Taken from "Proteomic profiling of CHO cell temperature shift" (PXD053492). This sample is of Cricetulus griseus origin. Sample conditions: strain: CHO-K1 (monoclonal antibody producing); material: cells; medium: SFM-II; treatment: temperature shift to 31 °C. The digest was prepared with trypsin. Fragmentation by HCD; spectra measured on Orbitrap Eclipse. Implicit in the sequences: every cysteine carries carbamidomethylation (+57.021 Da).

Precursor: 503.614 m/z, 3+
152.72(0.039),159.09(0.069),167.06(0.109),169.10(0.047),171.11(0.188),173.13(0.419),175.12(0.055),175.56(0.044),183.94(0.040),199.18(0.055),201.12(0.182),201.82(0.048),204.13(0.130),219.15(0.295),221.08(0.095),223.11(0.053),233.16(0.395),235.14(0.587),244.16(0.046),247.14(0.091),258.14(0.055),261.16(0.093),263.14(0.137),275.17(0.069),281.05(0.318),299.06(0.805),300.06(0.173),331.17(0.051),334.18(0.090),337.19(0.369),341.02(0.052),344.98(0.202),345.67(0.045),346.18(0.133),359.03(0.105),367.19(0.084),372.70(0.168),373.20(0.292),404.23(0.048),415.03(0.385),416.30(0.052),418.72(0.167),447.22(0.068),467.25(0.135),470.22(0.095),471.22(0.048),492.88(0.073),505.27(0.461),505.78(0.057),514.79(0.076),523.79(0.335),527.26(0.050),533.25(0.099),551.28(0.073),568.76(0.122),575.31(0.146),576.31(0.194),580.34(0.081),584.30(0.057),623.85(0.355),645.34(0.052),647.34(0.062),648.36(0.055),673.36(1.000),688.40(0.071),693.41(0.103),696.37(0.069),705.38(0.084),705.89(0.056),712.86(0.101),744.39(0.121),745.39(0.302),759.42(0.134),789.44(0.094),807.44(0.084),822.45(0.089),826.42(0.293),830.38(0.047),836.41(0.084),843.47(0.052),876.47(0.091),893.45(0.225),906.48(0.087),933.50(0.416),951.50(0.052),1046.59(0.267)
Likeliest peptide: VYSILGSTLKNEGK
Probability: 99%
Chemical formula: C67H113N17O22
Calculated mass: 1507.8246 Da
Bond coverage: 11 of 13
Measured neutral mass: 1507.820 Da
Order not fixed by the main ion series: N11-E12, G13-K14
Matched peaks:
b13-NH3^2	673.36
a2	235.14
y9	933.50
y12^2	623.85
y10^2	523.79
y10	1046.59
y5	575.31
b2	263.14
y9^2	467.25
y2	204.13
y7	789.44
y8	876.47
y13^2	705.38
y11^2	580.34
y10-H2O^2	514.79
y6	688.40
y13-H2O^2	696.37
y4	447.22
int LGS	258.14